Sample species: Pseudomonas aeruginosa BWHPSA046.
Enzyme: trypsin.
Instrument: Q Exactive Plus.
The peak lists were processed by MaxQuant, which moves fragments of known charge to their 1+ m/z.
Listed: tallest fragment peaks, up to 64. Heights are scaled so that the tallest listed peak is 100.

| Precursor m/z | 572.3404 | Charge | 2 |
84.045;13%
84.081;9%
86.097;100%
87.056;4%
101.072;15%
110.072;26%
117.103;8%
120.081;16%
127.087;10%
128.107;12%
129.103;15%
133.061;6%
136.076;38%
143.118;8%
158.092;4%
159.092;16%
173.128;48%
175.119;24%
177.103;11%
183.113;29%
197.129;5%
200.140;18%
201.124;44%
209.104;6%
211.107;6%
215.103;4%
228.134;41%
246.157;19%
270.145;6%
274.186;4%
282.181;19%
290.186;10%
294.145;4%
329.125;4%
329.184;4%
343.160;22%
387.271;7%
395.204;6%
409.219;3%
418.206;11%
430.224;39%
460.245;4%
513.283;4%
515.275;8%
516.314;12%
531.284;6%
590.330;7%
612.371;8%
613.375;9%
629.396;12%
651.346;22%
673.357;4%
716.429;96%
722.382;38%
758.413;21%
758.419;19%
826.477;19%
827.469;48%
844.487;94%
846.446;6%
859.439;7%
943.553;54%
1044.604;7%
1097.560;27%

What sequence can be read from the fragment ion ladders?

Precursor (2+) at m/z 572.3404: neutral mass 1142.666 Da.

Stepping through the y ions from the C-terminus, beginning from water plus a proton (19.018):
y1 175.119: +156.101 = R
y2 274.186: +99.067 = V
y3 387.271: +113.085 = L/I
y4 516.314: +129.043 = E
y5 629.396: +113.082 = L/I
y6 716.429: +87.033 = S
y7 844.487: +128.058 = Q
y8 943.553: +99.066 = V
y9 1044.604: +101.051 = T
How far from the last y ion to MH+? 99.07 = V

Peptide matched to the spectrum: VTVQSLEIVR, computed mass 1142.666 Da. The ladders do not distinguish L from I.

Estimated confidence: 0.99
Fragment assignments: y1 (175.119) | y2 (274.186) | y3 (387.271) | y4 (516.314) | y5 (629.396) | y6 (716.429) | y7 (844.487) | y8 (943.553) | y9 (1044.604) | b2 (201.124) | y1-NH3 (158.092) | y5-NH3 (612.371) | y7-H2O (826.477) | b2-H2O (183.113) | b3-H2O (282.181) | a2 (173.128) | internal-VQ-CO (200.140) | internal-VQ (228.134) | internal-TVQ (329.184) | E-H2O immonium (84.045) | L/I immonium (86.097) | Q immonium (101.072)